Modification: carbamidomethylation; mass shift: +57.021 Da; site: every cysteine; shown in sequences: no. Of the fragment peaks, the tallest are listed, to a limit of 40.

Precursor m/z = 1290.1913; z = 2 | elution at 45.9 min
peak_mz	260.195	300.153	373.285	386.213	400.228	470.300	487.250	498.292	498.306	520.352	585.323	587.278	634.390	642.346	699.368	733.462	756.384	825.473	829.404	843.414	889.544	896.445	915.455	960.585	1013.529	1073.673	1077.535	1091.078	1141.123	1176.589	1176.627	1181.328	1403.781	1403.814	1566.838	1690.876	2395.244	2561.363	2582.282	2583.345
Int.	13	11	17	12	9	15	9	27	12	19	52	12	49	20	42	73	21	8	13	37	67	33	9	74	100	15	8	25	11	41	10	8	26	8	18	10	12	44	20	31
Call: AIDVVSGGGSAVYGSDAIAGVVNFILK (high)
PTMs: none
Elemental formula: C116H187N29O37
Backbone bonds with an ion: 19 of 26
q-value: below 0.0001
Protein: TonB-dependent receptor (CCNA_02910, A0A0H3CBS1)
Position in protein: 143-169
Neutral mass: 2578.368 Da
Residues whose order the peaks leave open: A1-I2, A11-V12, G14-A17, G20-V21, L26-K27
Peak labels: 260.195 = y(2) | 300.153 = b(3) | 373.285 = y(3) | 470.300 = a(5) | 498.292 = b(5) | 520.352 = y(4) | 585.323 = b(6) | 634.390 = y(5) | 642.346 = b(7) | 699.368 = b(8) | 733.462 = y(6) | 756.384 = b(9) | 843.414 = b(10) | 889.544 = y(8) | 896.445 = b(11)-H2O | 960.585 = y(9) | 1013.529 = b(12) | 1073.673 = y(10) | 1091.078 = y(23)^2 | 1176.589 = b(13) | 1403.781 = y(14) | 1566.838 = y(15) | 2395.244 = y(25)

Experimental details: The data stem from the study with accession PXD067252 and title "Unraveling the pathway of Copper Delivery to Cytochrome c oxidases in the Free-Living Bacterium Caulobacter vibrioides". The biological source of the sample is Caulobacter vibrioides NA1000. Experimental condition: strain: NA1000; material: whole cells. Peptides were produced with trypsin as the protease. Instrument | timsTOF Pro.